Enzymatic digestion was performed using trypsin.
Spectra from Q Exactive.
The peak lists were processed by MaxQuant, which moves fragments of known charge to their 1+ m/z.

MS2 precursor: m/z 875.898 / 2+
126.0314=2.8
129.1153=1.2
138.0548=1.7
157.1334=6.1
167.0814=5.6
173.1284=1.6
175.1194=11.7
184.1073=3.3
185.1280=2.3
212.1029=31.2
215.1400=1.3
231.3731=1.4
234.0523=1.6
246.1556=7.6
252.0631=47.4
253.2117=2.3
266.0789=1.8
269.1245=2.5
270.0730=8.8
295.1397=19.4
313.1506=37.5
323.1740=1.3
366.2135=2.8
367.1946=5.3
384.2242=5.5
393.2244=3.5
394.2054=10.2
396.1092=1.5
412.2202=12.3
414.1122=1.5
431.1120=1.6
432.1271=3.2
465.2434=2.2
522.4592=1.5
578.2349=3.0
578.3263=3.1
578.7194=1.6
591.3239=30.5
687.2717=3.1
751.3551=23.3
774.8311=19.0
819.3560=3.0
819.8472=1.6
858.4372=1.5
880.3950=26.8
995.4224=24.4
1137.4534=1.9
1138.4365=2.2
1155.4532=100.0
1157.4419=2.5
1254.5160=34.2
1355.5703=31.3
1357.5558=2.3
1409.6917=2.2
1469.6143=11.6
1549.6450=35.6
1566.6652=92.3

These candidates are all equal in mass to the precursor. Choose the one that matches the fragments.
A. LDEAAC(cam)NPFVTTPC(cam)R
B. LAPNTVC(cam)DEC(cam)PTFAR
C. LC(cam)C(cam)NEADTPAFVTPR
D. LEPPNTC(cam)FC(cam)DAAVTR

B

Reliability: 0.99
Annotation:
175.12,y1
246.16,y2
393.22,y3
591.32,y5
751.36,y6
880.40,y7
995.42,y8
1155.45,y9
578.23,y9++
1254.52,y10
1355.57,y11
1469.61,y12
1566.67,y13
819.36,y14++
185.13,b2
1137.45,y9-H2O
1138.44,y9-NH3
1549.65,y13-NH3
774.83,y13-H2O++
578.33,b6-H2O
157.13,a2
184.11,PN-CO internal
212.10,PN internal
295.14,PNT-H2O internal
313.15,PNT internal
412.22,PNTV internal
687.27,PNTVC(cam)D internal